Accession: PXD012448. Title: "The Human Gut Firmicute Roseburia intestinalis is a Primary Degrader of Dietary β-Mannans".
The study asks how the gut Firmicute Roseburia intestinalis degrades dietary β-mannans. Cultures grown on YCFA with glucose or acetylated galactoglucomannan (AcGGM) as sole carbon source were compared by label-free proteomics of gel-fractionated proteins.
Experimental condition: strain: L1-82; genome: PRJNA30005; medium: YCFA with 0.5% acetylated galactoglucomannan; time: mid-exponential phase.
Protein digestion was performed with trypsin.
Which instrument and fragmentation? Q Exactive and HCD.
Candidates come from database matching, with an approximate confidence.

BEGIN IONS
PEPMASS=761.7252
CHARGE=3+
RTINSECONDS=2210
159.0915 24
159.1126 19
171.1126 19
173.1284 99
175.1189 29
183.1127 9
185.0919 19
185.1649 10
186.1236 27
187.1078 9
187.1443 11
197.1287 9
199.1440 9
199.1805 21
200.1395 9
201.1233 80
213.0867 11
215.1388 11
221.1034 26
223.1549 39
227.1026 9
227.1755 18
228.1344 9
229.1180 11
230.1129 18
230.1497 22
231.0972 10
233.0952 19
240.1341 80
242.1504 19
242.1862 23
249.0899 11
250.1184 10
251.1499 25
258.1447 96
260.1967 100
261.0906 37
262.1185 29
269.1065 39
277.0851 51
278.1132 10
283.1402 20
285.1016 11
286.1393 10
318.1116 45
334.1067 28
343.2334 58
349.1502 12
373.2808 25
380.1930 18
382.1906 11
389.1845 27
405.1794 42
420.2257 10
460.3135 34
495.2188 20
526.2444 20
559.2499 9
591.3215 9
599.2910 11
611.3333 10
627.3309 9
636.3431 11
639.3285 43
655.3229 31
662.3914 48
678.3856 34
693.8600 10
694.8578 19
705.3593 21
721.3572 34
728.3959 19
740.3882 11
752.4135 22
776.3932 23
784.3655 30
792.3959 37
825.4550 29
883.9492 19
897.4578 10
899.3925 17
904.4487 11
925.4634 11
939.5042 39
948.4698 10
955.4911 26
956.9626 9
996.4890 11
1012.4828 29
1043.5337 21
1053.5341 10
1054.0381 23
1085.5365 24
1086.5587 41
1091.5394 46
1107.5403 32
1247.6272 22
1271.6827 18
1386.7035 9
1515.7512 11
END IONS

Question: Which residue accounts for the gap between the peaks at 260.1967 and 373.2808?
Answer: Observed 113.0841, residue mass 113.0841, matched to leucine or isoleucine (L/I).

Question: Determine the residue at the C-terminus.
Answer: It is lysine (K).

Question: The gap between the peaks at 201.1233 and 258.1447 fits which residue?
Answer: gap=57.0214; residue=glycine (G); residue mass=57.0215

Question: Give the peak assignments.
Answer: 260.1967 (y2 +LK), 373.2808 (y3 +I), 187.1443 (y3++), 460.3135 (y4 +S), 662.3914 (y6 +AM), 825.4550 (y7 +Y), 939.5042 (y8 +N), 1086.5587 (y9 +F), 1271.6827 (y11 +GK), 636.3431 (y11++), 1386.7035 (y12 +N(deam)), 693.8600 (y12++), 1515.7512 (y13 +E), 956.9626 (y16++ +M(ox)HI), 1085.5365 (y19++ +SGI), 201.1233 (b2 +IS), 258.1447 (b3 +G), 655.3229 (b6 +IM(ox)H), 897.4578 (b8 +IE), 1012.4828 (b9 +N(deam)), 242.1862 (y2-H2O), 1053.5341 (y19-CH4SO++), 183.1127 (b2-H2O), 240.1341 (b3-H2O), 591.3215 (b6-CH4SO), 526.2444 (b10-H2O++), 173.1284 (a2), 230.1497 (a3), 627.3309 (a6), 740.3882 (p-CH4SO+++), 349.1502 (int. NYA), 380.1930 (int. HIE), 405.1794 (int. SGIM(ox)), 495.2188 (int. HIEN(deam)), 1054.0381 (y19-CH4SO++ M+1)

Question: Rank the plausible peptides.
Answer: ISGIM(ox)HIEN(deam)GKFNYAMSILK
Confidence: confident

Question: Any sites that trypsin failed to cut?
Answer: 1 missed: after K11.

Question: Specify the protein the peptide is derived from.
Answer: Inosine monophosphate cyclohydrolase-like domain-containing protein (RIL182_03083, A0AAQ2Z8L9), residues 125 to 144; it is shared, with other genes numbering 1.

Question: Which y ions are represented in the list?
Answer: y2, y3, y4, y6, y7, y8, y9, y11, y12, y13, y16 and y19.

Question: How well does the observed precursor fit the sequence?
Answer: That is an error of +4.3 ppm, since the calculated m/z is 761.7219.